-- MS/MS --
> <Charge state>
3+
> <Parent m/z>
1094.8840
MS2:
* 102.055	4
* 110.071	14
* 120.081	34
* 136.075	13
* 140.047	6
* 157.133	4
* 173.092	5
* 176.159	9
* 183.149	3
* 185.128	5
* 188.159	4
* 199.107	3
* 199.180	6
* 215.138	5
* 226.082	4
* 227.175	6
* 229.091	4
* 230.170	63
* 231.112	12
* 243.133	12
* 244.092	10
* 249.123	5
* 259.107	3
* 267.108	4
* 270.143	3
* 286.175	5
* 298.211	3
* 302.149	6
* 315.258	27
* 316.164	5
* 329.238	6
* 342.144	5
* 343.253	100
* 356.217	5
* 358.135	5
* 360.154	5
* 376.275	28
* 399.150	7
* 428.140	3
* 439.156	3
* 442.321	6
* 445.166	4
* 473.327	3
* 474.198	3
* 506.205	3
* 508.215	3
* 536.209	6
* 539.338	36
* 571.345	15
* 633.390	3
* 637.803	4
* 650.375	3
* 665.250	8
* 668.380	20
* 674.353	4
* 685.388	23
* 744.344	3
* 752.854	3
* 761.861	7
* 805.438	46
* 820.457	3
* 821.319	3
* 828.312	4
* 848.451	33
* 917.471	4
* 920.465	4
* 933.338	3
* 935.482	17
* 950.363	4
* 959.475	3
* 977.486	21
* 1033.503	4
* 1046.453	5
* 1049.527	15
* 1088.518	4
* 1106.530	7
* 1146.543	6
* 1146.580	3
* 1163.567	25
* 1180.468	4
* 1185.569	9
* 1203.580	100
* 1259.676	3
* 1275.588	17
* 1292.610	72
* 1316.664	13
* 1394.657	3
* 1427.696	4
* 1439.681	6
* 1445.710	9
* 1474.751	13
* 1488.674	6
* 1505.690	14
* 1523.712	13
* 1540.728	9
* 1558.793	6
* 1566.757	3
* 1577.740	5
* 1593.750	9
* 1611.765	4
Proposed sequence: (+229.16)-IPMNYSNNEFTAIIELPEGDHEYK(+229.16)
Estimated probability: 99%
Not ruled out: none
PTMs: a TMT 6/10/11-plex tag on the N-terminus and a TMT 6/10/11-plex tag on K24
Theoretical neutral mass: 3281.6320 Da
Matched intensity: 85%
Bond coverage: 22 of 23
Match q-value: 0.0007
Species: Nematostella vectensis
Fragment matches:
  343.253 b1
  1203.580 y8
  1292.610 b9
  230.170 tag ion
  805.438 y4
  539.338 y2
  120.081 immonium F
  848.451 b5
  376.275 y1
  315.258 a1
  1163.567 b8
  685.388 b4
  977.486 y6
  668.380 y3
  935.482 b6
  1275.588 b9-17
  1049.527 b7
  571.345 b3
  110.071 immonium H
  1523.712 b11-17
  1316.664 y9
  136.075 immonium Y
  243.133 internal IE
  231.112 internal FT-18
  244.092 internal NE
  1185.569 y8-18
  1445.710 y10
  1593.750 b12-18
  1540.728 b11
  665.250 internal PEGDHE
  399.150 internal PEGD
  1106.530 y7
  199.180 internal II-28
  1558.793 y11
  227.175 internal II
  1439.681 b10
  536.209 internal PEGDH
  1146.543 b8-17
  249.123 internal FT
  358.135 internal NNE
  215.138 internal IE-28
  185.128 internal AI
  356.217 internal IIE
  173.092 internal TA
  286.175 internal TAI
  1088.518 y7-18
  226.082 internal NE-18
  102.055 immonium E
  445.166 internal SNNE
  229.091 internal NN
  1611.765 b12
  917.471 b6-18
  267.108 internal HE
  1427.696 y10-18
  920.465 y5
  157.133 internal AI-28
  820.457 a5
  439.156 internal EGDH
  959.475 y6-18
  298.211 internal AII
  506.205 internal PMNY
  650.375 y3-18

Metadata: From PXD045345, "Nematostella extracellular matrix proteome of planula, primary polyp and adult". The origin of the sample is Nematostella vectensis. Experimental condition: material: decellularized mesoglea (extracellular matrix). The protease used was trypsin. Instrument: Q Exactive.